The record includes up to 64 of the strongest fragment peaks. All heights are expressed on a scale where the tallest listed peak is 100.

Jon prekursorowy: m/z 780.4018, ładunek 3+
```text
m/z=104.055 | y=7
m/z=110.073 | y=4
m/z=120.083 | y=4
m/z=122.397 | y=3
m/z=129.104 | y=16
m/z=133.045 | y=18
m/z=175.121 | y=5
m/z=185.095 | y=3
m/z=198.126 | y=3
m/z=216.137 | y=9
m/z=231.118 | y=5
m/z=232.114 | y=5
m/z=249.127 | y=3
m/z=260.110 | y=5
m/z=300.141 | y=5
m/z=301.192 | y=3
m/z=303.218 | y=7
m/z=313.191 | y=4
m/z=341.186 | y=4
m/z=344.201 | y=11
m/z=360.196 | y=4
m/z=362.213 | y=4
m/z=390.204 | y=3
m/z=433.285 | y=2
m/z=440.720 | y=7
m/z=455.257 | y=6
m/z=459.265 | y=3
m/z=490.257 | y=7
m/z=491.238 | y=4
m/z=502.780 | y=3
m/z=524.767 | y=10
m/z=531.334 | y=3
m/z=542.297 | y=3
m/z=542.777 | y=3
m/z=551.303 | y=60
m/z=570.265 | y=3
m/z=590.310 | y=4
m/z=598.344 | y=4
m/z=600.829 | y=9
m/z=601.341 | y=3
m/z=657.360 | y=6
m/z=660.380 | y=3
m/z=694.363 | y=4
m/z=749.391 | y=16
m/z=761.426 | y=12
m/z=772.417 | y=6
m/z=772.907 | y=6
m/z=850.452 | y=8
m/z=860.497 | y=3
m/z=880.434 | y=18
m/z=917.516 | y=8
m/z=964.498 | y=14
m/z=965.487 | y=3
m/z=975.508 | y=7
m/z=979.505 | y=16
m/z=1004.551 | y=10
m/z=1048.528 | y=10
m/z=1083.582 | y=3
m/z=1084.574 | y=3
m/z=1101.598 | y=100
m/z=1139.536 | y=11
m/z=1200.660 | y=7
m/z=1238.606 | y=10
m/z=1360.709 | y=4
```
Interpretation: SSSKPYVMVC[Carbamidomethyl]VPSGVTEVEKR
ID confidence: probable
Next best: none in contention
Elemental formula: C100H167N27O33S2
Calculated mass: 2338.1661 Da
Bonds covered: 14 of 20
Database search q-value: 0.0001
From protein: Cell shape-determining protein MreB (mreB, A0AAW9JX55)
Position in protein: 94-114
Organism: Carnobacterium maltaromaticum
Neutral mass: 2338.184 Da
Identified fragments:
1101.598 y10
551.303 y10^2+
133.045 C(cam) immonium
880.434 b8
979.505 b9
749.391 b7
761.426 y6
1139.536 b10
1004.551 y9
1238.606 b11
216.137 int SK
917.516 y8
1200.660 y11
303.218 y2
104.055 M immonium
975.508 y17^2+
490.257 b9^2+
440.720 b8^2+
175.121 y1
232.114 int VC[Carbamidomethyl]-CO
260.110 int VC[Carbamidomethyl]
231.118 int VM
590.310 int PYVMV
1360.709 y12
313.191 int SKP
360.196 int PYV
491.238 int PYVM
341.186 int VPSG
1084.574 y10-NH3
185.095 int PS
198.126 int SK-H2O
570.265 b10^2+
1083.582 y10-H2O
660.380 y5
531.334 y4
542.297 y10-H2O^2+
390.204 b4
459.265 y8^2+
860.497 y7
502.780 y9^2+

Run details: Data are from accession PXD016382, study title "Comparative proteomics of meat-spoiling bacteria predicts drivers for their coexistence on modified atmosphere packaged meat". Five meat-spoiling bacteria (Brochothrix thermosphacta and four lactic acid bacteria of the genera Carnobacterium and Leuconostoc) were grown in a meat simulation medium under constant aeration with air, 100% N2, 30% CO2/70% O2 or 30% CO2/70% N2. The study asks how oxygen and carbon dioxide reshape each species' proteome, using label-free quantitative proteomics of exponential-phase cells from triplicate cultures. Digest: trypsin. Instrument used: Q Exactive HF-X. Fragmentation used: HCD.